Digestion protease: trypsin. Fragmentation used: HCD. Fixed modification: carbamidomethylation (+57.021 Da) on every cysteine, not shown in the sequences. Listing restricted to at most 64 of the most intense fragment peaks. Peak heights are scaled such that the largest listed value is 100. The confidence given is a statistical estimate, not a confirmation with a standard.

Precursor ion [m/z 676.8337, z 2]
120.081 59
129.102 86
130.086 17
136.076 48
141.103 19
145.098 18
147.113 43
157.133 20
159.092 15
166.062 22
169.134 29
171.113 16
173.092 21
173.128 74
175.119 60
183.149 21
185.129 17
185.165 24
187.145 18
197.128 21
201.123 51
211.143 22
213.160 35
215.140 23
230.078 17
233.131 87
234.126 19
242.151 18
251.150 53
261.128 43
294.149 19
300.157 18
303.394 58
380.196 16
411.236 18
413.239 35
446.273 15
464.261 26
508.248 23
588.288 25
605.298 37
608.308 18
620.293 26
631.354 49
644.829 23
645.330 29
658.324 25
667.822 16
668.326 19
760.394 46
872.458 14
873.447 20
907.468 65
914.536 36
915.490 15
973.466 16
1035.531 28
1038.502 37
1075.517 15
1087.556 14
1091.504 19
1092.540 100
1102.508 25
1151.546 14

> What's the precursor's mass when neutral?
1351.653 Da, the result of (m/z minus 1.00728) times 2.

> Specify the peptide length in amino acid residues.
12 residues long.

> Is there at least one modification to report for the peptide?
Yes, this peptide has oxidation on M1.

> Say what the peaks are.
175.119 is y1 +R; 446.273 is y4 +LGT; 631.354 is y6 +GQ; 760.394 is y7 +E; 907.468 is y8 +F; 1035.531 is y9 +Q; 1092.540 is y10 +G; 261.128 is b2 +M(ox)L; 1075.517 is y10-NH3; 197.128 is b2-CH4SO; 658.324 is b6-CH4SO; 233.131 is a2; 667.822 is precursor-H2O++; 668.326 is precursor-NH3++; 120.081 is imm. F

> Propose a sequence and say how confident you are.
M(ox)LGQFEGQLGTR (prob. 99%)

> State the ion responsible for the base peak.
The signal at m/z 1092.540 is annotated y10: the last 10 residues (GQFEGQLGTR), charge 1+.

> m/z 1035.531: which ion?
At m/z 1035.531 the ion is y9, which denotes the last 9 residues (QFEGQLGTR), charge 1+.